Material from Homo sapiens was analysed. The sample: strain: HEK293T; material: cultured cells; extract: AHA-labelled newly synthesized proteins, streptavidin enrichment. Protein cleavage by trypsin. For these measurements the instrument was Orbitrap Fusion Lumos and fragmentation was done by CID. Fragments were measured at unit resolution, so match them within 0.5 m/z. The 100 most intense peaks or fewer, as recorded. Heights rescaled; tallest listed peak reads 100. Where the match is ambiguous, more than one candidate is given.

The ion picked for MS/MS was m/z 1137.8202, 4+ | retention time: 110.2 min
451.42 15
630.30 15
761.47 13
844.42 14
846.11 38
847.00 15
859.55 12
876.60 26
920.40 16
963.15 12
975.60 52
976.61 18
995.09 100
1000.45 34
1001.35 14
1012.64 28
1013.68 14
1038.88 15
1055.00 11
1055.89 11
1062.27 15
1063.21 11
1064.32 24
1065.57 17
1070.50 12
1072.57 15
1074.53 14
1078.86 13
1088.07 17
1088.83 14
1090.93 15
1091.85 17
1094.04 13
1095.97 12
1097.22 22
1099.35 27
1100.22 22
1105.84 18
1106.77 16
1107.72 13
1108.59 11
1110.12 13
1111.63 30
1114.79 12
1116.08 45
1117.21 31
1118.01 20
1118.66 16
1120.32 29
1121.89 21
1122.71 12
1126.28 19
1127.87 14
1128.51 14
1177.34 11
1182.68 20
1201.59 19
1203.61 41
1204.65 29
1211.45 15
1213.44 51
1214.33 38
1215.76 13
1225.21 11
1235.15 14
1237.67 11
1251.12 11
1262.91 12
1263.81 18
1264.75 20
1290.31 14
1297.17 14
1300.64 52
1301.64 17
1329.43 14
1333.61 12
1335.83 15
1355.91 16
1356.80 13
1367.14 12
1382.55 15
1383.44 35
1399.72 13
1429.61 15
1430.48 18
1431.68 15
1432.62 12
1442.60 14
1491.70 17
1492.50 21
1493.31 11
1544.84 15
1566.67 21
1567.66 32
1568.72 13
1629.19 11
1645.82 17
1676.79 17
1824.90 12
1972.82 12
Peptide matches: {"[TMTpro]-QVINEGEEPENFFWVGIGAQK[TMTpro]PYDDDAEYM[Oxidation]K[TMTpro] at M+1": 0.35, "[TMTpro]-QVINEGEEPEN[Deamidated]FFWVGIGAQK[TMTpro]PYDDDAEYM[Oxidation]K[TMTpro]": 0.20, "[TMTpro]-QVINEGEEPENFFWVGIGAQ[Deamidated]K[TMTpro]PYDDDAEYM[Oxidation]K[TMTpro]": 0.15, "[TMTpro]-Q[Deamidated]VINEGEEPENFFWVGIGAQK[TMTpro]PYDDDAEYM[Oxidation]K[TMTpro]": 0.05}
Annotated peaks (best match):
y1 451.42
y3 761.47
b12 2+ 846.11
y11 2+ 1000.45
b15 2+ 1062.27
b7 1074.53
b8 1203.61
b8 iso1 1204.65
b19 2+ 1211.45
y16 2+ 1213.44
y17 2+ 1262.91
y27 3+ 1263.81
b9 1300.64
b9 iso1 1301.64
y18 2+ 1355.91
b10 1429.61
y10 1566.67